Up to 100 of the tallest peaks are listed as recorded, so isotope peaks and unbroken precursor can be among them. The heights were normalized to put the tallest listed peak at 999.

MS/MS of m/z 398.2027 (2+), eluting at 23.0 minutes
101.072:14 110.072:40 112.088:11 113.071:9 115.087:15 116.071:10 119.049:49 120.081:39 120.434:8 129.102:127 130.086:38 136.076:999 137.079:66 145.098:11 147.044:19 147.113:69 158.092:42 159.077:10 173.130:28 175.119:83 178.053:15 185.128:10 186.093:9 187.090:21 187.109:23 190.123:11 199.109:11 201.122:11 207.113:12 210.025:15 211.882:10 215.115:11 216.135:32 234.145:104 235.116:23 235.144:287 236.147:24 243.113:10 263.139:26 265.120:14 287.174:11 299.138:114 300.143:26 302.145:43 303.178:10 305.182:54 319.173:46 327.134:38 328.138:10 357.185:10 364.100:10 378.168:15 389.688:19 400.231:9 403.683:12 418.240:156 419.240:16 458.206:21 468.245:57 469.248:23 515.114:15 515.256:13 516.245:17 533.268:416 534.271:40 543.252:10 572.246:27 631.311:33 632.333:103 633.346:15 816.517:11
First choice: YVDVSGR
Conf.: 0.99
Other candidates: n/a
Chemical formula: C34H54N10O12 | Calculated mass: 794.3923 Da | Bonds covered: 5 of 6 | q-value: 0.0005 | Observed mass: 794.391 Da
Identified fragments:
m/z 112.088: Imm-R-17
m/z 136.076: Imm-Y
m/z 137.079: Imm-Y 13C
m/z 158.092: y1-17
m/z 175.119: y1
m/z 187.109: VS internal
m/z 215.115: y2-17
m/z 235.144: a2
m/z 236.147: a2 13C
m/z 263.139: b2
m/z 302.145: y3-17
m/z 319.173: y3
m/z 378.168: b3
m/z 389.688: parent-17(2+)
m/z 400.231: y4-18
m/z 418.240: y4
m/z 419.240: y4 13C
m/z 515.256: y5-18
m/z 516.245: y5-17
m/z 533.268: y5
m/z 534.271: y5 13C
m/z 632.333: y6

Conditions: Species in the dataset: Mus musculus and Rattus norvegicus. Proteins were digested with trypsin.